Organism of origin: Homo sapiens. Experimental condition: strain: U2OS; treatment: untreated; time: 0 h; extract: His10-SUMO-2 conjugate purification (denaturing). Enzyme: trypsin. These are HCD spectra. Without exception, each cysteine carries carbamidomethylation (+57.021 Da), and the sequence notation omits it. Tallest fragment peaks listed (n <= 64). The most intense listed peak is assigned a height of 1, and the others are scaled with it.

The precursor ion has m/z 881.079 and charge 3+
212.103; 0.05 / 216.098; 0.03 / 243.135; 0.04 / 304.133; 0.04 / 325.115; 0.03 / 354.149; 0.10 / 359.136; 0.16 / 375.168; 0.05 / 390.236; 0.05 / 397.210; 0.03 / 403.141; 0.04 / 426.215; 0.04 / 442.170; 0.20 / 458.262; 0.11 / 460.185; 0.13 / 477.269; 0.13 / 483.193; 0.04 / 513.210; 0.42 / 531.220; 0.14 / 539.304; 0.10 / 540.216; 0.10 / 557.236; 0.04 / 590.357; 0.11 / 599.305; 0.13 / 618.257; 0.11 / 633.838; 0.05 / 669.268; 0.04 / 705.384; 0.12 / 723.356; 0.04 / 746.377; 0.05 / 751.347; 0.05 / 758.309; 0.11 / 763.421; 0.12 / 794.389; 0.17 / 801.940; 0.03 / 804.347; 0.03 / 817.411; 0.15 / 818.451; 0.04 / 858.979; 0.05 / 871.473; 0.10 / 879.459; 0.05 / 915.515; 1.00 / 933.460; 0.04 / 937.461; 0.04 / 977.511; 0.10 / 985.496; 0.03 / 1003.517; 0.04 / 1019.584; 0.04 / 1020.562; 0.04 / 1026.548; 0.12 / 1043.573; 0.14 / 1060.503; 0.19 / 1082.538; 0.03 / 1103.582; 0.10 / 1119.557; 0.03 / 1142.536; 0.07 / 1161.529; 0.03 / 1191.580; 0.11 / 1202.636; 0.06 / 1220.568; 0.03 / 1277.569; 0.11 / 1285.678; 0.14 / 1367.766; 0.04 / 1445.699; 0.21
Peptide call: [Carbamyl]-EWTASSAFSSVCNQQPLDLSSGVK
Est. probability: 0.99
Modified residues: carbamylation on the N-terminus
Monoisotopic mass: 2640.2126 Da
Bond coverage: 14 of 23
Source protein: PR domain zinc finger protein 2 (PRDM2, Q13029)
Location: 808-831
Taxon: Homo sapiens
Order taken from the database: E1-W2, S6-A7, F8-V11, N13-Q14, S21-K24
Annotated peaks:
* 359.14 = b2
* 390.24 = y4
* 403.14 = internal-CNQ
* 442.17 = b3-18
* 458.26 = y9^2
* 460.19 = b3
* 477.27 = y5
* 513.21 = b4-18
* 531.22 = b4
* 590.36 = y6
* 618.26 = b5
* 705.38 = y7
* 723.36 = y13^2
* 758.31 = b7-18
* 818.45 = y8
* 915.52 = y9
* 933.46 = y17^2
* 1026.55 = y10-17
* 1043.57 = y10
* 1082.54 = y21-18^2
* 1285.68 = y12
* 1445.70 = y13